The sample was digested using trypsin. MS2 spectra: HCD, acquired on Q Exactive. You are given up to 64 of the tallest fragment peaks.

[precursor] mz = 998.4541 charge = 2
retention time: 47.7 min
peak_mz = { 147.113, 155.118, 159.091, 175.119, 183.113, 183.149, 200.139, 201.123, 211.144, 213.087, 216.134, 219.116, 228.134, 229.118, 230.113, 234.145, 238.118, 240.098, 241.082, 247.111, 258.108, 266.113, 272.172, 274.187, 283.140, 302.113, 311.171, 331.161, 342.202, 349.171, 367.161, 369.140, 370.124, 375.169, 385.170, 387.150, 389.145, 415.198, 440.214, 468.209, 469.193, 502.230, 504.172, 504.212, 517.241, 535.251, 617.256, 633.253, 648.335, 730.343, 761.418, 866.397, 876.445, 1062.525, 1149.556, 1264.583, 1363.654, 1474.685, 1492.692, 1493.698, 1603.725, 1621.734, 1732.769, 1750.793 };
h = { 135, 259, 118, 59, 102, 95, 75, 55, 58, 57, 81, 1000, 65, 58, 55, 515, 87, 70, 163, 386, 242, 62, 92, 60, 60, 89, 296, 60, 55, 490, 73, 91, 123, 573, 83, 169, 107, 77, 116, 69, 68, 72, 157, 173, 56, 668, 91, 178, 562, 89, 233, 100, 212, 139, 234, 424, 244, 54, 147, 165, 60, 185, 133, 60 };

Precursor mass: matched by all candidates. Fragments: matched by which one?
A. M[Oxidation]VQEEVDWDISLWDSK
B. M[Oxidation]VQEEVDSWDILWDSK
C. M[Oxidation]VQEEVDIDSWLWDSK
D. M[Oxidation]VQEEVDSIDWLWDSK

Candidate B: M[Oxidation]VQEEVDSWDILWDSK. Tally of matched b and y ions: 14 for A, 17 for B, 14 for C and 15 for D.

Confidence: confident
Interpreted peaks: 147.113 = y1+ | 234.145 = y2+ | 349.171 = y3+ | 535.251 = y4+ | 648.335 = y5+ | 761.418 = y6+ | 876.445 = y7+ | 1062.525 = y8+ | 1149.556 = y9+ | 1264.583 = y10+ | 1363.654 = y11+ | 1492.692 = y12+ | 1621.734 = y13+ | 247.111 = b2+ | 375.169 = b3+ | 504.212 = b4+ | 633.253 = b5+ | 216.134 = y2-H2O+ | 331.161 = y3-H2O+ | 517.241 = y4-H2O+ | 1474.685 = y12-H2O+ | 1603.725 = y13-H2O+ | 1732.769 = y14-NH3+ | 866.397 = y14-H2O++ | 183.113 = b2-CH4SO+ | 311.171 = b3-CH4SO+ | 440.214 = b4-CH4SO+ | 219.116 = a2+ | 200.139 = VQ-CO internal | 201.123 = EV-CO internal | 228.134 = VQ internal | 229.118 = EV internal | 230.113 = QE-CO internal | 240.098 = QE-H2O internal | 258.108 = QE internal | 302.113 = WD internal | 342.202 = DIL internal | 369.140 = QEE-H2O internal | 387.150 = QEE internal | 389.145 = DSW internal | 415.198 = WDI internal | 502.230 = SWDI internal | 504.172 = DSWD internal | 159.091 = imm W | 1493.698 = y12+ isotope